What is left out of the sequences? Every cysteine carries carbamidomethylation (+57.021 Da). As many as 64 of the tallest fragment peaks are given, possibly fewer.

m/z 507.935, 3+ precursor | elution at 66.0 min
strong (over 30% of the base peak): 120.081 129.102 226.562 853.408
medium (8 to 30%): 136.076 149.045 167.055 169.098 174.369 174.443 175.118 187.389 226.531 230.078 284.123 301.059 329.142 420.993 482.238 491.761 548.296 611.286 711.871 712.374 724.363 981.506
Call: VNDVIKEIESYGR
P(correct): 99%
Backbone bonds with an ion: 8 of 12
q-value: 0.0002
Precursor neutral mass: 1520.783 Da
Residues whose order the peaks leave open: N2-D3, V4-I5, S10-G12
Labelled peaks: immonium Y (136.076), y1 (175.118), b3 (329.142), y4 (482.238), y5 (611.286), y12^2+ (711.871), y12^2+ iso1 (712.374), y6 (724.363), y7 (853.408), y8 (981.506)

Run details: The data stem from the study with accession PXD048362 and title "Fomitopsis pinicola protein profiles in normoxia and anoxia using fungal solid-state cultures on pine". The sample originates from Fomitopsis pinicola. Digestion of the proteins employed trypsin. Measurements were performed with Orbitrap Exploris 480 as the instrument.